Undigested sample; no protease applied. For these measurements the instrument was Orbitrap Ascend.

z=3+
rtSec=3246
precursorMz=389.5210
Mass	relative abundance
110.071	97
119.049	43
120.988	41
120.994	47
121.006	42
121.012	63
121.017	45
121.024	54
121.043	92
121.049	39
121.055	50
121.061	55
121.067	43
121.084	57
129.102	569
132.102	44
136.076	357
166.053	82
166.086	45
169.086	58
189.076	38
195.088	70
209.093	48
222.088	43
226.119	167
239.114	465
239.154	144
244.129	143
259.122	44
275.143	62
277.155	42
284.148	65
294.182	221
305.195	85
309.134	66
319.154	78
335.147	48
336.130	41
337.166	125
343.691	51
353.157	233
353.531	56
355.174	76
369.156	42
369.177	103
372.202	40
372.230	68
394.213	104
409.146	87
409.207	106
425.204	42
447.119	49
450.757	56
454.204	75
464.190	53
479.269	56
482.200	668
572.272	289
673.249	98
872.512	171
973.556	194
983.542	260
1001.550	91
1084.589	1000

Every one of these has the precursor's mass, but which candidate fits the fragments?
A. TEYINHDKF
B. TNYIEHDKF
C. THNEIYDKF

Select C (THNEIYDKF).

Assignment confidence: confident
Identified fragments: immonium H (110.071); immonium Y (136.076); y1 (166.086); b2 (239.114); y2-NH3 (277.155); y2 (294.182); b3-H2O (335.147); b3-NH3 (336.130); b3 (353.157); y3 (409.207); a4 (454.204); b4-H2O (464.190); b4 (482.200); y4 (572.272)